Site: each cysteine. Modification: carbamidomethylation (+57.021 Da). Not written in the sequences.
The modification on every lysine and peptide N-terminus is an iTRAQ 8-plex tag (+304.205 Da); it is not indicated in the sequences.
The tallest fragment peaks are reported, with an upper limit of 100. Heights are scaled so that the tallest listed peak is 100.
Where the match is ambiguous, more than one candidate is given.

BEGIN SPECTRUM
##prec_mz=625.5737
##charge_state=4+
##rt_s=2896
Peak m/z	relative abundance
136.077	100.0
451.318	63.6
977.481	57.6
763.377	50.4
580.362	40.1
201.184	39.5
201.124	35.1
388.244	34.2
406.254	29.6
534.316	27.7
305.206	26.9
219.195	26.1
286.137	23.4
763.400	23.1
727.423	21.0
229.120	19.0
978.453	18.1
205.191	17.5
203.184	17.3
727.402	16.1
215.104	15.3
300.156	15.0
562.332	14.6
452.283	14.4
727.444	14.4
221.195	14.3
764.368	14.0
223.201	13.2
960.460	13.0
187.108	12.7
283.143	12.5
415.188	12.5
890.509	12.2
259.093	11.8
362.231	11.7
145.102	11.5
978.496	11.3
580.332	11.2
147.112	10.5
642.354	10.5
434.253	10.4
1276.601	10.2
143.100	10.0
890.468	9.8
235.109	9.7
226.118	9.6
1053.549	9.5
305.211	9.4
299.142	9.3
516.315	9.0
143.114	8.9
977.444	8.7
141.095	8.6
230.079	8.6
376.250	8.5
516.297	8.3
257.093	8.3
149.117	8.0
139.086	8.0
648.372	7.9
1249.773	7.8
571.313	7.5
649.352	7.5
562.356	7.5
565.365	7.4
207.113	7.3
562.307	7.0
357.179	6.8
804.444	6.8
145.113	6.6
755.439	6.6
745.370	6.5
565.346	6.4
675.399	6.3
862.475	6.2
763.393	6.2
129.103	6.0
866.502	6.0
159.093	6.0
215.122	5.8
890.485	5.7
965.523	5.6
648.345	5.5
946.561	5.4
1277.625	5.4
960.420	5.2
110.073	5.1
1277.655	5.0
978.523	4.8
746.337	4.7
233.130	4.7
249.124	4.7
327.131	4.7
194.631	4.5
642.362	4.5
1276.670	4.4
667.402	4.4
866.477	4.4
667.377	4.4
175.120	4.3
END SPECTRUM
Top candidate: TQNDVDIADVAYYFEK
Reliability: secure, 99%
Modified residues: only the fixed ones
Calculated mass: 2498.2790 Da
Mass error: -5.3 ppm
Matched intensity: 33%
Bonds covered: 10 of 15
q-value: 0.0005
Source protein: Epithelial cell adhesion molecule (EPCAM, A0ABI7X5K1)
Residues: 203-218
Organism: Felis catus
Residues whose order the peaks leave open: V5-D6, I7-A11
Matched peaks: 451.318 -> y(1) | 580.362 -> y(2) | 727.423 -> y(3) | 890.485 -> y(4) | 1053.549 -> y(5) | 406.254 -> b(1) | 534.316 -> b(2) | 648.372 -> b(3) | 763.393 -> b(4) | 977.481 -> b(6) | 562.356 -> y(2)-H2O | 516.315 -> b(2)-H2O | 745.370 -> b(4)-H2O | 960.460 -> b(6)-NH3 | 286.137 -> internal ADV | 300.156 -> internal DIA | 136.077 -> imm Y | 305.211 -> intact tag

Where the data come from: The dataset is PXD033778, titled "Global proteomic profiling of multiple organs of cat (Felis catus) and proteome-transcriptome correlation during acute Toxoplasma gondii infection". This sample is of Felis catus origin. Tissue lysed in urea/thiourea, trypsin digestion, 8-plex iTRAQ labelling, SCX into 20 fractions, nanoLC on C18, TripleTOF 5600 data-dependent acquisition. Recorded for this sample: time: 7 days post-infection. Proteins were cut into peptides with trypsin. Instrument for these spectra: TripleTOF 5600.